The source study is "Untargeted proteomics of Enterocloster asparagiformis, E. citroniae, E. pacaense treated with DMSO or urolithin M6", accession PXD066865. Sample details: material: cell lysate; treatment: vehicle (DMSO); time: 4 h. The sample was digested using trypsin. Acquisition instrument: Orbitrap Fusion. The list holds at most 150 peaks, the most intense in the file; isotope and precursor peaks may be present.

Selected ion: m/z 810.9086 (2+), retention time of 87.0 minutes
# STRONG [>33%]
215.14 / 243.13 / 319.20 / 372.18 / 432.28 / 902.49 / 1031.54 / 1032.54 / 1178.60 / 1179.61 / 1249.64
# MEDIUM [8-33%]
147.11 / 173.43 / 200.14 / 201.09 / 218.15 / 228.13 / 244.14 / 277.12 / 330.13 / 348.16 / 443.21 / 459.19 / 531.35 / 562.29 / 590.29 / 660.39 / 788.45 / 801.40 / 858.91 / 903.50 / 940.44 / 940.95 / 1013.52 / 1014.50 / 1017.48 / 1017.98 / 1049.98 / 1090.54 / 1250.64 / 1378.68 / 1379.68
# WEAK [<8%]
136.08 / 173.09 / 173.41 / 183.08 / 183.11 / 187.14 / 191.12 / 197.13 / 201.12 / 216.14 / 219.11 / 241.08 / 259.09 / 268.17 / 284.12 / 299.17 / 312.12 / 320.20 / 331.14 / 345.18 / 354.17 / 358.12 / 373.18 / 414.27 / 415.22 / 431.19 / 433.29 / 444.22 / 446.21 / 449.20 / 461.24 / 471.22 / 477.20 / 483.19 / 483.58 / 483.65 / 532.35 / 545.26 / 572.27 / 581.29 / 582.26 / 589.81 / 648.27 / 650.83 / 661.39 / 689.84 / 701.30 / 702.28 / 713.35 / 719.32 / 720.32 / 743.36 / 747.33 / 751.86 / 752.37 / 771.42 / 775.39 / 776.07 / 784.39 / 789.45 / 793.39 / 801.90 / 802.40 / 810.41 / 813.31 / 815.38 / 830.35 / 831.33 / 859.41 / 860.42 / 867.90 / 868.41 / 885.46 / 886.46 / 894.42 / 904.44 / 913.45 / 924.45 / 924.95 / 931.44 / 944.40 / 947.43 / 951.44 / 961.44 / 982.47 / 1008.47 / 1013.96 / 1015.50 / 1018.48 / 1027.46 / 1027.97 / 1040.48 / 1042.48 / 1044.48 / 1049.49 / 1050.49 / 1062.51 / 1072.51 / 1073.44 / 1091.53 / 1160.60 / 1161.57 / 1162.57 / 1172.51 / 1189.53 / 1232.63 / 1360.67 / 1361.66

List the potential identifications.
1. LEEAFENQEVLTAK (confident, 99%)

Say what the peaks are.
b2 (243.13) | y9 (1031.54) | y10 (1178.60) | y8 (902.49) | a2 (215.14) | y10 isotope (1179.61) | b3 (372.18) | y11 (1249.64) | y3 (319.20) | y4 (432.28) | y9 isotope (1032.54) | b4 (443.21) | y12 (1378.68) | y11 isotope (1250.64) | y8 isotope (903.50) | y6 (660.39) | y2-H2O (200.14) | y12 isotope (1379.68) | y7 (788.45) | y5 (531.35) | internal EEA (330.13) | y2 (218.15) | y9-NH3 (1014.50) | y1 (147.11) | y9-H2O (1013.52) | internal FE (277.12) | internal EA (201.09) | internal EAF (348.16) | b2 isotope (244.14) | internal EE (259.09) | y7 isotope (789.45) | y8-NH3 (885.46) | b6 (719.32) | internal EEAF (477.20) | y4 isotope (433.29) | y10++ (589.81) | y10-NH3 (1161.57) | internal EEA-H2O (312.12) | b8-NH3 (944.40) | y12-NH3 (1361.66) | y6 isotope (661.39) | a2 isotope (216.14) | b3 isotope (373.18) | b5-H2O (572.27) | y9-NH3 isotope (1015.50) | internal NQEV (471.22) | y12-H2O (1360.67) | a4 (415.22) | internal TA (173.09) | y3 isotope (320.20) | b9-NH3 (1073.44) | y7-NH3 (771.42) | b4 isotope (444.22) | y4-H2O (414.27) | y12++ (689.84) | internal AF-CO (191.12) | internal AF (219.11) | internal EE-H2O (241.08) | b10 (1189.53) | internal EA-H2O (183.08) | y5 isotope (532.35) | y10-NH3++ (581.29) | y10-H2O (1160.60) | b3-H2O (354.17) | y2-NH3 (201.12) | internal EEA isotope (331.14) | b10-NH3 (1172.51)

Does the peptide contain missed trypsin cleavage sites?
Zero missed sites.